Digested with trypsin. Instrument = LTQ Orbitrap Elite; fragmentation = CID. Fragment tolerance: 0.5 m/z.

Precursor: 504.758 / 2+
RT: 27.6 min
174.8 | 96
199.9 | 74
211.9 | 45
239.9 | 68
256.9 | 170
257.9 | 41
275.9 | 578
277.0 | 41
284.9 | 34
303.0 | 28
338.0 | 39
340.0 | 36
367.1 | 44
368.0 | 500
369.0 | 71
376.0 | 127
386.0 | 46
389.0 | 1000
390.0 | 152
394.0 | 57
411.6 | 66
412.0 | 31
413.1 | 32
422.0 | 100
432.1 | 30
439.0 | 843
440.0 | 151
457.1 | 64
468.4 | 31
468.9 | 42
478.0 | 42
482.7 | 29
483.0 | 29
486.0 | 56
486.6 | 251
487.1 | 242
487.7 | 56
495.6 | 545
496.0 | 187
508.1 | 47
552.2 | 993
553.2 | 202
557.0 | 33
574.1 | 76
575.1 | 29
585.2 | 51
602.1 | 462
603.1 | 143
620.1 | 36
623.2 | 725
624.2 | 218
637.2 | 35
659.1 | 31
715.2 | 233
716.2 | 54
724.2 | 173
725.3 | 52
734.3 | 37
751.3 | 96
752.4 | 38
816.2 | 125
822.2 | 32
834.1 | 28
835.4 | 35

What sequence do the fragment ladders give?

The precursor ion (m/z 504.758, charge 2+) has a neutral mass of 1007.501 Da.

The y series goes from the C-terminus, and its starting value is water plus a proton (19.018):
y1 174.8: +155.8 = R
y2 275.9: +101.1 = T
y3 389.0: +113.1 = L/I
y4 552.2: +163.2 = Y
y5 623.2: +71.0 = A
y6 751.3: +128.1 = K/Q
y7 822.2: +70.9 = A
Spacing between the final y ion and MH+: 186.3 = a gap that could be W, or A + D, or E + G, or S + V

b series (read from the N-terminus; start 1.007, a proton):
b? 386.0: +385.0 = an unresolved gap
b? 457.1: +71.1 = A
b? 620.1: +163.0 = Y
Taking water and the last b ion from MH+ leaves 370.4 = an unresolved gap

These steps get as far as [186.3]A(K/Q)AYLTR, leaving the gaps open. Each L may be isoleucine.

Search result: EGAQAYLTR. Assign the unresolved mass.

186.3 = EG (calculated 186.064)
The whole peptide comes to 1007.504 Da, against 1007.501 measured.

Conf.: 99%
Explained peaks: [(174.8, "y1"), (239.9, "b3-H2O"), (275.9, "y2"), (368.0, "b4-H2O"), (376.0, "y6^2"), (386.0, "b4"), (389.0, "y3"), (390.0, "y3 M+1"), (439.0, "b5-H2O"), (457.1, "b5"), (495.6, "p-H2O^2"), (552.2, "y4"), (553.2, "y4 M+1"), (602.1, "b6-H2O"), (620.1, "b6"), (623.2, "y5"), (624.2, "y5 M+1"), (715.2, "b7-H2O"), (734.3, "y6-NH3"), (751.3, "y6"), (752.4, "y6 M+1"), (816.2, "b8-H2O"), (822.2, "y7")]